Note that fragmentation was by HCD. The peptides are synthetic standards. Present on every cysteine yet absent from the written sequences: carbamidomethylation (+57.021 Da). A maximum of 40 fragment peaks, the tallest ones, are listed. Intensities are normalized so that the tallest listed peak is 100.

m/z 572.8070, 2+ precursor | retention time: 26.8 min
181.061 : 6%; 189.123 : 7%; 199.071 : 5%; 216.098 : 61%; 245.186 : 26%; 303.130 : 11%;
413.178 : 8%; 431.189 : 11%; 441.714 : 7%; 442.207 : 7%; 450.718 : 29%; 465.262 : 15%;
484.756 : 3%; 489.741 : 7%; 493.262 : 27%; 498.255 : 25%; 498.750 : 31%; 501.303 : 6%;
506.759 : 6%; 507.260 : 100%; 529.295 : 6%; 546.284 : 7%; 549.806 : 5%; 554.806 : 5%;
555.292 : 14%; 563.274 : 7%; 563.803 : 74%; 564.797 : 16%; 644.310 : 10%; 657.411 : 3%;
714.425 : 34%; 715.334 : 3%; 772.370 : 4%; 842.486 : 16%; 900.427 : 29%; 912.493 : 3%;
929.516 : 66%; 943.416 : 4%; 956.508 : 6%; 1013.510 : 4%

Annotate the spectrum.
y2: 245.186
y5: 501.303
y7: 714.425
y8: 842.486
y9: 929.516
y9++: 465.262
y10++: 529.295
b2: 216.098
b3: 303.130
b4: 431.189
b6: 644.310
b8: 772.370
b9: 900.427
b9++: 450.718
b10: 1013.510
b10++: 507.260
y9-NH3: 912.493
b2-NH3: 199.071
b4-H2O: 413.178
b9-H2O++: 441.714
b9-NH3++: 442.207
b10-H2O++: 498.255
b10-NH3++: 498.750
precursor-H2O++: 563.803

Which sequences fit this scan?
SQSQGRAGQLI
Confidence in the match: secure, 99%

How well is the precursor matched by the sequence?
The calculated m/z comes out at 572.8071, for an error of -0.2 ppm.

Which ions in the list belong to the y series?
y2, y5, y7, y8, y9 and y10.